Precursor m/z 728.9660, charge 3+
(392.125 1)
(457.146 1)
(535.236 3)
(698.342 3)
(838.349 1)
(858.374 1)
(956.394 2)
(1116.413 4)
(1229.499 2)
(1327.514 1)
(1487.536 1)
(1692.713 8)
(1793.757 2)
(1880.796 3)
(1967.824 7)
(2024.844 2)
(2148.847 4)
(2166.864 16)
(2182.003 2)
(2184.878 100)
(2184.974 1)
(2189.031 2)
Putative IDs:
- C[Carbamidomethyl]GSSTPGHTAC[Carbamidomethyl]PNC[Carbamidomethyl]GTYTTR, fairly high, 90%
Chemical formula: C85H133N29O33S3
Calculated mass: 2183.8783 Da
Share of listed intensity explained: 84%
Bond coverage: 9 of 19
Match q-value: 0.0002
From protein: Large ribosomal subunit protein bL32 (rpmF, B2UMG0)
Measured neutral mass: 2183.876 Da
Labelled peaks:
m/z 392.125: b4
m/z 535.236: y9++
m/z 698.342: y6
m/z 838.349: y15-NH3++
m/z 858.374: y7
m/z 956.394: b10
m/z 1116.413: b11
m/z 1229.499: y10
m/z 1327.514: b13
m/z 1487.536: b14
m/z 1692.713: y15
m/z 1793.757: y16
m/z 1880.796: y17
m/z 1967.824: y18
m/z 2024.844: y19
m/z 2184.878: p

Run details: The material is from Akkermansia muciniphila ATCC BAA-835. The sample: strain: ATCC BAA-835; treatment: monoculture; medium: BHI base medium; material: cell pellet; time: 24 h. Proteins were subjected to digestion with trypsin. The data come from timsTOF Pro.